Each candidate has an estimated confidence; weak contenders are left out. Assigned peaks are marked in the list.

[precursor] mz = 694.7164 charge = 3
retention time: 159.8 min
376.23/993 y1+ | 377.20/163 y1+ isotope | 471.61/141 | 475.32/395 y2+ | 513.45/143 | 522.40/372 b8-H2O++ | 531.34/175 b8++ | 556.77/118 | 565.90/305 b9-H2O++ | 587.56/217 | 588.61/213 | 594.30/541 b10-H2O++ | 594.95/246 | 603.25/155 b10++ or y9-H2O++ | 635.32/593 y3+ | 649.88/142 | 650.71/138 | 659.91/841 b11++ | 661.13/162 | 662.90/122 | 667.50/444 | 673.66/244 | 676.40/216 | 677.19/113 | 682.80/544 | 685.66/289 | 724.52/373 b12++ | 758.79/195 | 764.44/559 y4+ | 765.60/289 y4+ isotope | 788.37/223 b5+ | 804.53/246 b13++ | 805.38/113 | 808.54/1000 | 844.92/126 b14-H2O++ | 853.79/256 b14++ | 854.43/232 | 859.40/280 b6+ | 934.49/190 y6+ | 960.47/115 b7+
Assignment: [TMT6plex]-SC[Carbamidomethyl]LVVATTSGLEC[Carbamidomethyl]VK[TMT6plex]
Reliability: 0.99
Modifications: a TMT 6/10/11-plex tag on the N-terminus, carbamidomethylation on C2, carbamidomethylation on C13 and a TMT 6/10/11-plex tag on K15
Calculated monoisotopic mass: 2081.1266 Da
Share of listed intensity explained: 59%
Backbone bonds with an ion: 9 of 14
Protein match: E3 ubiquitin-protein ligase UBR1 (Ubr1, O70481)
Taxon: Mus musculus
Observed mass: 2081.127 Da

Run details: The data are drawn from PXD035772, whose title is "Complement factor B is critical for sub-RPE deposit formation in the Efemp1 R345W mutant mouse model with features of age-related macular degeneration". The sample originates from Mus musculus. enzyme=trypsin. Fragmentation was carried out by CID, with Orbitrap Fusion Lumos as the instrument. Fragment m/z values are accurate only to about 0.5.